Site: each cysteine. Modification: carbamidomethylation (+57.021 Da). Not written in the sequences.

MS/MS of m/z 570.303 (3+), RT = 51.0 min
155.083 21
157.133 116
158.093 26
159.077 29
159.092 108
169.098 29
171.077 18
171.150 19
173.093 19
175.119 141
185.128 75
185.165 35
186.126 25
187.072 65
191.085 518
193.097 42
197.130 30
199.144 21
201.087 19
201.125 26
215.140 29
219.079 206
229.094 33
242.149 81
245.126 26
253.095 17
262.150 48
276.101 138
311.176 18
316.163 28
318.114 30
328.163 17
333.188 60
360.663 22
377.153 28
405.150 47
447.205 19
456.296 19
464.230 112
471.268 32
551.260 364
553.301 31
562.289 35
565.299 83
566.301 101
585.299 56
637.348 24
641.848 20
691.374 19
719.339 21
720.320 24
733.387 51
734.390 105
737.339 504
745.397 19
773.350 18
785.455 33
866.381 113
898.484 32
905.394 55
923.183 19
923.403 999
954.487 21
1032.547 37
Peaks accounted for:
175.12: y1+ +R
1032.55: y9+
585.30: y10++ +H
641.85: y11++ +I
691.37: y12++ +V
229.09: b2+ +NN
328.16: b3+ +V
158.09: y1-NH3+
Matches:
- NNVVIHDGELDSLKR - fairly high
Modified residues: none | Chemical formula: C72H121N23O25 | Monoisotopic mass: 1707.8904 Da | Matched intensity: 7% | Bonds covered: 6 of 14 | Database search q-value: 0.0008 | From protein: Translation initiation factor IF-2 (infB, Q1LLR6) | Protein's organism: Cupriavidus metallidurans | Order not shown by the fragments: D7-K14

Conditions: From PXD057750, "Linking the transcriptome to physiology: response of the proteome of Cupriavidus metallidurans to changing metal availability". Taxonomy: Cupriavidus metallidurans CH34. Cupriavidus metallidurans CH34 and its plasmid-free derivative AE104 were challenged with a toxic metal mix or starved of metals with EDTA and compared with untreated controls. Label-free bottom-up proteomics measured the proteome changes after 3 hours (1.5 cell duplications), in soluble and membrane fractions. Recorded for this sample: medium: Tris-buffered mineral salt medium with sodium gluconate. Proteins were subjected to digestion with trypsin. Fragmentation by HCD; spectra measured on Orbitrap Exploris 480.